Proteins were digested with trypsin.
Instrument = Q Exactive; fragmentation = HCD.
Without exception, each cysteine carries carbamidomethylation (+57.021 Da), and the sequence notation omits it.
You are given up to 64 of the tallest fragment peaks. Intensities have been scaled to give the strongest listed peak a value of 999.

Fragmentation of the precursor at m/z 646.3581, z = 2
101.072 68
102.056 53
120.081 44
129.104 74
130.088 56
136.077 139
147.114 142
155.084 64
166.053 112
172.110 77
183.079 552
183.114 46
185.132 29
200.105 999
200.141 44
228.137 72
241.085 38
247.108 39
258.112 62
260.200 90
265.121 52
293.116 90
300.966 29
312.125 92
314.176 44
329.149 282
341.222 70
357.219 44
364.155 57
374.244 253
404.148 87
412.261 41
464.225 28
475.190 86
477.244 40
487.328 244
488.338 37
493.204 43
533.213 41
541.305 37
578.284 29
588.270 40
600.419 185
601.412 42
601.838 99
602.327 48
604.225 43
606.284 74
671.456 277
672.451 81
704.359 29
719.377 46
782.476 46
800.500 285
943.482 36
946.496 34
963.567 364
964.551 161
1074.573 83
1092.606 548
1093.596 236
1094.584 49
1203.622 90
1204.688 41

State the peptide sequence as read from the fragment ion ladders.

For precursor m/z 646.3581 and charge 2+: neutral mass 1290.702 Da.

y series, read from the C-terminus, beginning at water plus a proton (19.018):
y1 147.114: +128.096 = K
y2 260.200: +113.086 = L/I
y3 374.244: +114.044 = N
y4 487.328: +113.084 = L/I
y5 600.419: +113.091 = L/I
y6 671.456: +71.037 = A
y7 800.500: +129.044 = E
y8 963.567: +163.067 = Y
y9 1092.606: +129.039 = E
Gap from the last y ion to MH+: 199.10 = a gap that fits A + Q (order open)

b ions read from the N-terminal end; the starting point is a proton (1.007):
b2 200.105: +199.098 = a gap that fits A + Q (order open)
b3 329.149: +129.044 = E

Putting the steps together: [199.098]EYEALLNLK. This is not a full sequence. I and L are not distinguished.

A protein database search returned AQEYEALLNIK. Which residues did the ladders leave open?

The gap of 199.098 is AQ, calculated 199.096.
Peptide mass: 1290.682 Da (calculated).

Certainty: 0.99
Fragment matches: 101.07 Q immonium; 102.06 E immonium; 129.10 y1-H2O; 130.09 y1-NH3; 136.08 Y immonium; 147.11 y1; 172.11 a2; 183.08 b2-NH3; 185.13 AL internal; 200.11 b2; 200.14 LN-CO internal; 228.14 LN internal; 258.11 QE internal; 260.20 y2; 265.12 EY-CO internal; 293.12 EY internal; 312.13 b3-NH3; 314.18 EAL internal; 329.15 b3; 341.22 LLN internal; 357.22 y3-NH3; 364.16 YEA internal; 374.24 y3; 412.26 ALLN internal; 475.19 b4-NH3; 477.24 YEAL internal; 487.33 y4; 600.42 y5; 601.84 y10-H2O²⁺; 602.33 y10-NH3²⁺; 604.23 b5-NH3; 671.46 y6; 782.48 y7-H2O; 800.50 y7; 963.57 y8; 1074.57 y9-H2O; 1092.61 y9; 1203.62 y10-NH3